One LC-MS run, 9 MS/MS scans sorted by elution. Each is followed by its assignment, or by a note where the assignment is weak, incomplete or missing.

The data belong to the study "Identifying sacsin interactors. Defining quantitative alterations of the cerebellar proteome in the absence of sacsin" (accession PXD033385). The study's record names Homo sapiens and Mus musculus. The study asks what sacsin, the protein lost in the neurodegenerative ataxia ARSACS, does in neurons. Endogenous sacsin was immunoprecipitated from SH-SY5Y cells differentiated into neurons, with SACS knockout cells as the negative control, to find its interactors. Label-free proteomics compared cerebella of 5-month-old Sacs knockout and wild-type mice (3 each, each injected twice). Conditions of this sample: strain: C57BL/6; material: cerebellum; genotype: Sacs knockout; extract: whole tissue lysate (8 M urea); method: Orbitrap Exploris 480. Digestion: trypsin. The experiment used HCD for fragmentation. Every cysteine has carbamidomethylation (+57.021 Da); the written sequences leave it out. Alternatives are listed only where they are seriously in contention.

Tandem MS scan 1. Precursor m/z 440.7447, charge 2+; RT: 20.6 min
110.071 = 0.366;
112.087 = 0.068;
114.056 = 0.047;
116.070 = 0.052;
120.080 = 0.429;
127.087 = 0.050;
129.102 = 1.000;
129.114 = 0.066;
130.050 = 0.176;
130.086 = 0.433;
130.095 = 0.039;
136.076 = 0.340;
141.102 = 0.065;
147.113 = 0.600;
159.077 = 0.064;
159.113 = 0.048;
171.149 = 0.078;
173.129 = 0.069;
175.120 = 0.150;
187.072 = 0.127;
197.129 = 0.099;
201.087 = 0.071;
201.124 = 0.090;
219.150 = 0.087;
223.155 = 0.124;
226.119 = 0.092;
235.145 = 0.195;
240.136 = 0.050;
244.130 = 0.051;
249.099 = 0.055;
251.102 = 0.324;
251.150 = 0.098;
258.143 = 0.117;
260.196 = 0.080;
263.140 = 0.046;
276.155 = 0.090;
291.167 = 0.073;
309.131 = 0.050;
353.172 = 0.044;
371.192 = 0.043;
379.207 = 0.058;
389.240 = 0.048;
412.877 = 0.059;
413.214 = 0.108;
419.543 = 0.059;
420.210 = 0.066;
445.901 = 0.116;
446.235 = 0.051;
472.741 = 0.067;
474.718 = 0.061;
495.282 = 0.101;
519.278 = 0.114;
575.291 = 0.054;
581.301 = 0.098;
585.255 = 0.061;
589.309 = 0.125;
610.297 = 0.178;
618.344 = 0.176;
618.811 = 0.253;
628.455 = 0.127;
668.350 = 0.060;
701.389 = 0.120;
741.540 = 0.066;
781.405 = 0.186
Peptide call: unassigned

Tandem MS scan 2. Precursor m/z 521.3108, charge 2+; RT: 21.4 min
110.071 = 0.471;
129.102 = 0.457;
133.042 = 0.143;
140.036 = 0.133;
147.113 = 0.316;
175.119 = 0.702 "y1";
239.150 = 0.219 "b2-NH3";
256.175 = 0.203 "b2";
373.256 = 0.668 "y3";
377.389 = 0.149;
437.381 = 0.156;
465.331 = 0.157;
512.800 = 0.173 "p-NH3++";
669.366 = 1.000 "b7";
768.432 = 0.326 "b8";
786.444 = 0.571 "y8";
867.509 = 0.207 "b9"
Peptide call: VRAGAVDVVR (prob. 80%)

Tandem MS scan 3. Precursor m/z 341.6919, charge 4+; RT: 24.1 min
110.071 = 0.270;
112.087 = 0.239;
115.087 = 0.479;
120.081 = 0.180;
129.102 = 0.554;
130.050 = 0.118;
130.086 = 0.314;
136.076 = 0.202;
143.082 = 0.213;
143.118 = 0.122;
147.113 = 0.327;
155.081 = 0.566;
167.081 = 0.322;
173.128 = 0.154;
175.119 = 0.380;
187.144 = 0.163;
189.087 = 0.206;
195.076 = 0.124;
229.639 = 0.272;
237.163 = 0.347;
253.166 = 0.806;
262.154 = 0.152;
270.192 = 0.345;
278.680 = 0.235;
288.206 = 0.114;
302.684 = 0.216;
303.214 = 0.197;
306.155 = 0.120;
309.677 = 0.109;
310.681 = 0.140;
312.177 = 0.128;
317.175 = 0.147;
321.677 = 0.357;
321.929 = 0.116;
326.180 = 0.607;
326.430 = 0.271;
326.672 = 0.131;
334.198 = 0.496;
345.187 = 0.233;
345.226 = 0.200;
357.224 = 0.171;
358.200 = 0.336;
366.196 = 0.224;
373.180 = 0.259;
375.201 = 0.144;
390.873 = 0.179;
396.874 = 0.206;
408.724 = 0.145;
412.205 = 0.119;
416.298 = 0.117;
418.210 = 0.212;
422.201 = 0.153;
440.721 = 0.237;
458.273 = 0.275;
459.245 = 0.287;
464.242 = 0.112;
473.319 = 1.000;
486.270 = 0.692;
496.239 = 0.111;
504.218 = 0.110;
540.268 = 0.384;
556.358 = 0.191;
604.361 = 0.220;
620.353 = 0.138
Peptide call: no peptide assigned
A peptide near this m/z would explain some peaks: LRSEMEM(+15.99)GLRK (4+), giving 147.113 = y1, 270.192 = b2, 303.214 = y2, 357.224 = b3, 416.298 = y3, 473.319 = y4, 486.270 = b4, 620.353 = y5

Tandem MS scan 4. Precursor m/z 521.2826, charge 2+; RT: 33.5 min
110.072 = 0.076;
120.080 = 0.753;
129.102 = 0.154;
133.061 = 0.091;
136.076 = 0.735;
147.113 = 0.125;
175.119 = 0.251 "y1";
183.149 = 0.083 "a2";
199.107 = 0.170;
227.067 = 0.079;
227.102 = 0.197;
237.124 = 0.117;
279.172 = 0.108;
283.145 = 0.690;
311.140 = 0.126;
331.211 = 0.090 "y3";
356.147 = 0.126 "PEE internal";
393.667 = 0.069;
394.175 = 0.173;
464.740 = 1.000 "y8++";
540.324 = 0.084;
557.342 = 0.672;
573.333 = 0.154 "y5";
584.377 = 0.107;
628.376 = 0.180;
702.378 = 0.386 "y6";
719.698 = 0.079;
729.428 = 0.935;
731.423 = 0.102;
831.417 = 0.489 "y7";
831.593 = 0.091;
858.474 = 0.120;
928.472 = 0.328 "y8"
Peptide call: IPEELEGVR (prob. 98%)

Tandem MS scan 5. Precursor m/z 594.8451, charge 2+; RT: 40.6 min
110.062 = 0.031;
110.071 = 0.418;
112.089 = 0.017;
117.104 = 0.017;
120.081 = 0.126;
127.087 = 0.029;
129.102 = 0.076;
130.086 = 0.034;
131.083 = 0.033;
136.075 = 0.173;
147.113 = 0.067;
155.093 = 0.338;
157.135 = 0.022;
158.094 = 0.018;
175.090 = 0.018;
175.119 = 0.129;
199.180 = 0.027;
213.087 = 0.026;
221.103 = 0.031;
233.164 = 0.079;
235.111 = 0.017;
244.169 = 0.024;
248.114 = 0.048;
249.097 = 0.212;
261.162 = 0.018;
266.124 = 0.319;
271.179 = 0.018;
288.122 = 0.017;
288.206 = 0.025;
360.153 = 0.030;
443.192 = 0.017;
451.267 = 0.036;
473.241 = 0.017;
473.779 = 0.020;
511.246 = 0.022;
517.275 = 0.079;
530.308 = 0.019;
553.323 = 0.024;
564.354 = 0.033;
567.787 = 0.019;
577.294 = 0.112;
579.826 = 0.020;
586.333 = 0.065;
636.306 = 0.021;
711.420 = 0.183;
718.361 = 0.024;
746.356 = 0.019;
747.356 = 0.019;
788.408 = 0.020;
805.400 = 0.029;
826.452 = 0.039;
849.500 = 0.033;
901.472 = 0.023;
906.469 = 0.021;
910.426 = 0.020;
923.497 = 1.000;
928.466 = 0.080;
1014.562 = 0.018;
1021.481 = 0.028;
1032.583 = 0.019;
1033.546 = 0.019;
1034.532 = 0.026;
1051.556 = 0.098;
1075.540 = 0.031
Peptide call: unassigned
A peptide near this m/z would explain some peaks: HQPDFIYLR (2+), giving 175.119 = y1, 266.124 = b2, 451.267 = y3, 564.354 = y4, 711.420 = y5, 923.497 = y7, 1051.556 = y8

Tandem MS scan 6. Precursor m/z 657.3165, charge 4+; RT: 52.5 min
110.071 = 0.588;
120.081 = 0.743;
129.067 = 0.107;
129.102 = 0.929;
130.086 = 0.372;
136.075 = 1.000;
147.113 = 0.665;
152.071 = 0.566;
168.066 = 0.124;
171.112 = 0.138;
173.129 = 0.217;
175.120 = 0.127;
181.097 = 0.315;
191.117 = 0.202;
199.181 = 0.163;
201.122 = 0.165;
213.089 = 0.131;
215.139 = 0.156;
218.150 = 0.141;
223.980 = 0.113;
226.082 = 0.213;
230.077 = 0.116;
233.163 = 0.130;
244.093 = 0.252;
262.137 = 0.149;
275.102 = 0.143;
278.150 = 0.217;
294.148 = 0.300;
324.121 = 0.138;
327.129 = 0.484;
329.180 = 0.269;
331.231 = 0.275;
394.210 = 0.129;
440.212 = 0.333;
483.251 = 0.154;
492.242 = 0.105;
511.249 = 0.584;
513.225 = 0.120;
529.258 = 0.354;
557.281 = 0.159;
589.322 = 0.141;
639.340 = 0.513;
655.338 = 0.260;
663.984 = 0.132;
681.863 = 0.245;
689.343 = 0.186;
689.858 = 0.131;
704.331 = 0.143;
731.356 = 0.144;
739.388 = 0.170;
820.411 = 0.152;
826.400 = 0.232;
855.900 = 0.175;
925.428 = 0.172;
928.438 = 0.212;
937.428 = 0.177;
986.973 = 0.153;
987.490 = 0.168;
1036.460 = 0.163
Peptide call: unassigned

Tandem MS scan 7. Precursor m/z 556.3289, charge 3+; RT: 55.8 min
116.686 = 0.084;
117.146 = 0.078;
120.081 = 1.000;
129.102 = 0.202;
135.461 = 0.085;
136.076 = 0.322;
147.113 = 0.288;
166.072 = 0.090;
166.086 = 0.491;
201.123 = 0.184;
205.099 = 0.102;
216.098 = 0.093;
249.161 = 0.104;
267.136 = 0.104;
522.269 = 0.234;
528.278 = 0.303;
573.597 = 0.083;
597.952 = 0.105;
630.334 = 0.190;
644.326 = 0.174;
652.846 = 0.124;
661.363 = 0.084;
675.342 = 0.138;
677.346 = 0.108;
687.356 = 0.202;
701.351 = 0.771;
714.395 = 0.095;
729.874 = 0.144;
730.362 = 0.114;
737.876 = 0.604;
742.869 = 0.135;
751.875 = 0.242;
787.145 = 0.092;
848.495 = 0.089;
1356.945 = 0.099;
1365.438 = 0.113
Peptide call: no reliable match

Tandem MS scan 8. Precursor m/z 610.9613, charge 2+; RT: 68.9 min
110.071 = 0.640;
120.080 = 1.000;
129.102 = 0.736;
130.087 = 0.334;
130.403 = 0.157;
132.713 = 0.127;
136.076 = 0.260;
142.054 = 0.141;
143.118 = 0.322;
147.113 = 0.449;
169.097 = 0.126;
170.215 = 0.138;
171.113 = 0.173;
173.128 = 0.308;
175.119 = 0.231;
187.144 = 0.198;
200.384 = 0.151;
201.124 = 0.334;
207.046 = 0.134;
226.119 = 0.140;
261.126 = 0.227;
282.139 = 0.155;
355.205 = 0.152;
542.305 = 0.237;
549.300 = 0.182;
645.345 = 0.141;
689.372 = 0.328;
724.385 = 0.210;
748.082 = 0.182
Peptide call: not identified

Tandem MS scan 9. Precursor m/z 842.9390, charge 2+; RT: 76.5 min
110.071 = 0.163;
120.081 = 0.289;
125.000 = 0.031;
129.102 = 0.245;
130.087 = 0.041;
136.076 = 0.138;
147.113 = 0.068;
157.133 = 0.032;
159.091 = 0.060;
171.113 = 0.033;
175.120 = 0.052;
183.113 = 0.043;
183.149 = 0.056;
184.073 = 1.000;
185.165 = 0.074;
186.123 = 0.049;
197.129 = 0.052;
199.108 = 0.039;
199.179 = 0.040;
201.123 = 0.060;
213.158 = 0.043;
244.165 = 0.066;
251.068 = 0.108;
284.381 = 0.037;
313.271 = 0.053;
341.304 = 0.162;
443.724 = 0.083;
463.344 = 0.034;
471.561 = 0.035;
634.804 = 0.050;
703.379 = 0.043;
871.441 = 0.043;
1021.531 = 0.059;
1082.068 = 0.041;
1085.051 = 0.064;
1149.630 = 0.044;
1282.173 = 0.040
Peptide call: unknown